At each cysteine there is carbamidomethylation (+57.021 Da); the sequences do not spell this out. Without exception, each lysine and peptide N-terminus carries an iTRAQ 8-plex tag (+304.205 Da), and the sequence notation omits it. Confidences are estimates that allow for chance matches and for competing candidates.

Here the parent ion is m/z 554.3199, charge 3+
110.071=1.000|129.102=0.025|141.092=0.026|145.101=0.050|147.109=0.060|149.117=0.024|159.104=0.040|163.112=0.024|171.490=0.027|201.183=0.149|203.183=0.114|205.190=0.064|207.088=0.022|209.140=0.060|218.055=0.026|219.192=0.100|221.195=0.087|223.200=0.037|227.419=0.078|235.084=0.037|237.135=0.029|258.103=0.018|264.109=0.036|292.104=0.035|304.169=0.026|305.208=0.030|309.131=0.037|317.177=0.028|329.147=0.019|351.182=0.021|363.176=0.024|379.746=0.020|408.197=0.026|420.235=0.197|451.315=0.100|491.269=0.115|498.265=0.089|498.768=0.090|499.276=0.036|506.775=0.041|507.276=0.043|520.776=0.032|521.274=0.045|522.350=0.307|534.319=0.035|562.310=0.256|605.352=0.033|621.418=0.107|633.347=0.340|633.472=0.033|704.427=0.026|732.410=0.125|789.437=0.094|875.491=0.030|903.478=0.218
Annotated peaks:
y1+ 451.315
y2+ 522.350
y3+ 621.418
y4++ 379.746
b1+ 420.235
b2+ 491.269
b3+ 562.310
b4+ 633.347
b5+ 732.410
b6+ 789.437
b7+ 903.478
b8++ 520.776
a3+ 534.319
a4+ 605.352
internal-GNH 309.131
internal-VGNH 408.197
immonium H 110.071
cleaved tag 305.208
Proposed sequence: DAAAVGNHVAK
How sure: secure, 99%
Mods: only the fixed ones
Formula: C58[13C]14H121N21[15N]2O21
Share of listed intensity explained: 64%
Order not shown by the fragments: none

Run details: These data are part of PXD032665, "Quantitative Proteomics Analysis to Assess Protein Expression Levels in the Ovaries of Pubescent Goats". Organism: Capra hircus. Enzymatic digestion was performed using trypsin. MS/MS acquired on Q Exactive HF.